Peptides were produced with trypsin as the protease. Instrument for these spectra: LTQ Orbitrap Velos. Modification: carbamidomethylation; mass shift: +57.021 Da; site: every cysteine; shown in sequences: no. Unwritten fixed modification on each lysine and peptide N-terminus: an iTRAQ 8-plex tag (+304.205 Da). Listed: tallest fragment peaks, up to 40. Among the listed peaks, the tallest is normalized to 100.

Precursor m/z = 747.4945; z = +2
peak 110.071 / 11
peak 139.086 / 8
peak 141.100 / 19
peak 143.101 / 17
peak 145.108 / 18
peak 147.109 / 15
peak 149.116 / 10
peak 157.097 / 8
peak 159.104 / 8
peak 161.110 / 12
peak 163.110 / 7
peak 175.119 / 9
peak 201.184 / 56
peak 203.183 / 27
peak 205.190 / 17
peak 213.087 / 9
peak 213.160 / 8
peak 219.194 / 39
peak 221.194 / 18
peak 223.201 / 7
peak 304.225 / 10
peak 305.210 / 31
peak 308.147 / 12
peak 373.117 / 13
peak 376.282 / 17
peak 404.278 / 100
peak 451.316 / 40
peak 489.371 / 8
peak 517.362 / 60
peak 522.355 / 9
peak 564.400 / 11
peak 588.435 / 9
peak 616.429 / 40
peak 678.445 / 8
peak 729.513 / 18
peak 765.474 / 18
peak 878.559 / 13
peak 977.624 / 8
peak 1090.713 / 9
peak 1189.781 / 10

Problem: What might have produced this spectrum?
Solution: VLVLSNLK
Chance of being right: 0.99
Other possibilities: none

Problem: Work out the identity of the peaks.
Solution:
  213.160 internal LV
  305.210 cleaved tag
  376.282 a1
  404.278 b1
  451.316 y1
  489.371 a2
  517.362 b2
  564.400 y2
  588.435 a3
  616.429 b3
  678.445 y3
  729.513 b4
  765.474 y4
  878.559 y5
  977.624 y6
  1090.713 y7

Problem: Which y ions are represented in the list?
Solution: y1, y2, y3, y4, y5, y6 and y7.